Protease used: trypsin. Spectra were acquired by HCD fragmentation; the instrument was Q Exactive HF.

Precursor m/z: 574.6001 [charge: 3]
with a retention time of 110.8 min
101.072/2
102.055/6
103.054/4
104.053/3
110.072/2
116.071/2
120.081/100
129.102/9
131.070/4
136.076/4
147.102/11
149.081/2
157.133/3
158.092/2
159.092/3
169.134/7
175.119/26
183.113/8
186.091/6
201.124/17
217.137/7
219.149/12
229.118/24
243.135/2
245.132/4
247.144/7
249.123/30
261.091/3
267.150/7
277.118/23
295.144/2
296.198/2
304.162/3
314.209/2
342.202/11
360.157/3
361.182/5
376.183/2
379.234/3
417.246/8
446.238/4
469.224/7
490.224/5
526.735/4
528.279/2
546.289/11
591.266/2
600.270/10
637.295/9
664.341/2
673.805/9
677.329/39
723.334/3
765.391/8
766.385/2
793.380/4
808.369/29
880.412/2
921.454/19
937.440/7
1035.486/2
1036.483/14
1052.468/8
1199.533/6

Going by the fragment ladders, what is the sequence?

The precursor ion (m/z 574.6001, charge 3+) has a neutral mass of 1720.778 Da.

y ladder, starting at 19.018 for water plus a proton, read from the C-terminus:
y1 175.119: +156.101 = R
y 361.182: +186.063 = a gap (could be W, or A + D, or E + G, in either order)
y 490.224: +129.042 = E
y 637.295: +147.071 = F
y 765.391: +128.096 = K
y 880.412: +115.021 = D
y 937.440: +57.028 = G
y 1052.468: +115.028 = D
y 1199.533: +147.065 = F
From: last y ion; to: whole peptide (MH+); difference: 522.25 = an unassigned stretch

b ladder from the N-terminus, baseline proton = 1.007:
b2 277.118: +276.111 = a gap (could be E + F, in either order)
b3 376.183: +99.065 = V

b 376.183 plus y 1199.533 differs from the neutral mass plus two protons by 147.08 = F

Together the steps give <276.111>VFFDGDKFE<186.063>R, with each open stretch written as its mass.

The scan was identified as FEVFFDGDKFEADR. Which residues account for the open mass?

The gap of 276.111 is FE, calculated 276.111.
The gap of 186.063 is AD, calculated 186.064.
The peptide's calculated mass is 1720.773 Da.

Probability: 99%
Peak assignments: 102.055 -> imm. E, 120.081 -> imm. F, 158.092 -> y1-NH3, 175.119 -> y1, 201.124 -> internal-EV-CO, 219.149 -> internal-VF-CO, 229.118 -> internal-EV, 247.144 -> internal-VF, 249.123 -> a2, 267.150 -> internal-FF-CO, 277.118 -> b2, 295.144 -> internal-FF, 361.182 -> y3, 376.183 -> b3, 469.224 -> y8^2, 490.224 -> y4, 526.735 -> y9^2, 591.266 -> y10-H2O^2, 600.270 -> y10^2, 637.295 -> y5, 673.805 -> y11^2, 723.334 -> y12^2, 765.391 -> y6, 880.412 -> y7, 937.440 -> y8, 1052.468 -> y9, 1199.533 -> y10